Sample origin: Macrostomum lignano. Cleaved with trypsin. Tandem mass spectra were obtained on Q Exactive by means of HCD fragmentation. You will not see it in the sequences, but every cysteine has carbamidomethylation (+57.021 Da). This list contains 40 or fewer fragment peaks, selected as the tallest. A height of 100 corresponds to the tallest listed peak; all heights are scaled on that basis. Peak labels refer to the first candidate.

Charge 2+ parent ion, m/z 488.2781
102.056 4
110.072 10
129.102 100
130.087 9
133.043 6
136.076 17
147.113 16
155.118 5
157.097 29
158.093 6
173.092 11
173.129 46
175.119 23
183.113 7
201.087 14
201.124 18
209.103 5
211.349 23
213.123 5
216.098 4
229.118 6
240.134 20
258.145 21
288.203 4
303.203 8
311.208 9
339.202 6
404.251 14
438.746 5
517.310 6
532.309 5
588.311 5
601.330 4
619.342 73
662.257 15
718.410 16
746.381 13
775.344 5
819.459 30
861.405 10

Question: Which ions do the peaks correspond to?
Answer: 147.11 = y1, 303.20 = y3, 404.25 = y4, 532.31 = y5, 619.34 = y6, 718.41 = y7, 819.46 = y8, 157.10 = b2, 258.15 = b3, 130.09 = y1-NH3, 601.33 = y6-H2O, 240.13 = b3-H2O, 339.20 = b4-H2O, 129.10 = a2, 173.13 = int VT-CO, 183.11 = int VT-H2O, 201.12 = int VT, 216.10 = int SQ

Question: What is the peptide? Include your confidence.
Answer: GVTVSQTGVK (prob. 99%)

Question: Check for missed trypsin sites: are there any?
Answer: Count: 0.

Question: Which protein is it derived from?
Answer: Cysteine protease (A0A1I8G4J3), residues 130 to 139 (not unique: other genes encoding it, 4).

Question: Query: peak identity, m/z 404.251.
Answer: m/z 404.251 represents y4, namely the last 4 residues (TGVK), charge 1+.

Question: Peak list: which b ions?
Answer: b2 and b3.